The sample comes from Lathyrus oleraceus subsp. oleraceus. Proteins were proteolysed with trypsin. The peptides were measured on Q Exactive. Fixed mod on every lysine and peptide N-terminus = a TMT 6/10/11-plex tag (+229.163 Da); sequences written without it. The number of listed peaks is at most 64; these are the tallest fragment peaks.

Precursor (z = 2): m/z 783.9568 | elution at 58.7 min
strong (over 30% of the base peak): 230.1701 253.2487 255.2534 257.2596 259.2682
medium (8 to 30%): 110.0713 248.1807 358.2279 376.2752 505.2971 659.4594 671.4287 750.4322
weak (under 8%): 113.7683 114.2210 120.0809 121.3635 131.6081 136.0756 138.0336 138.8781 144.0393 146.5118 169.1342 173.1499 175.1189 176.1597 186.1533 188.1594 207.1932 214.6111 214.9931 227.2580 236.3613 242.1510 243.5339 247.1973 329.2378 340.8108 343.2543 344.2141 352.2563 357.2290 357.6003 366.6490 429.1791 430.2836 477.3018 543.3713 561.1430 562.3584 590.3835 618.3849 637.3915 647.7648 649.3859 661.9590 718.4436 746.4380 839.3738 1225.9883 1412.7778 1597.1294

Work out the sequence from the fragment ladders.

The precursor has m/z 783.9568 and charge 2+, which gives a neutral mass of 1565.899 Da.

The y series is read from the C-terminus and starts from water plus a proton (19.018):
y1 376.2752: +357.2574 = K(+229.16)
y2 562.3584: +186.0832 = W
y3 649.3859: +87.0275 = S
y4 750.4322: +101.0463 = T
From the final y ion to the whole peptide (MH+): 816.47 = a gap that this step does not resolve

b series, reading in from the N-terminus, initial value a proton (1.007):
b1 358.2279: +357.2206 = Q with the terminal +229.16
b2 505.2971: +147.0692 = F
b3 618.3849: +113.0878 = L/I
b4 746.4380: +128.0531 = Q

From b 746.4380, y 750.4322 and the neutral mass: 71.04 = A

Peptide matched to the spectrum: QFLQATSWK, computed mass 1565.897 Da. The ladders do not distinguish L from I.

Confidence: high
Peaks accounted for:
  376.2752 y1+
  562.3584 y2+
  649.3859 y3+
  750.4322 y4+
  358.2279 b1+
  505.2971 b2+
  618.3849 b3+
  746.4380 b4+
  477.3018 a2+
  590.3835 a3+
  718.4436 a4+
  120.0809 F immonium
  230.1701 cleaved tag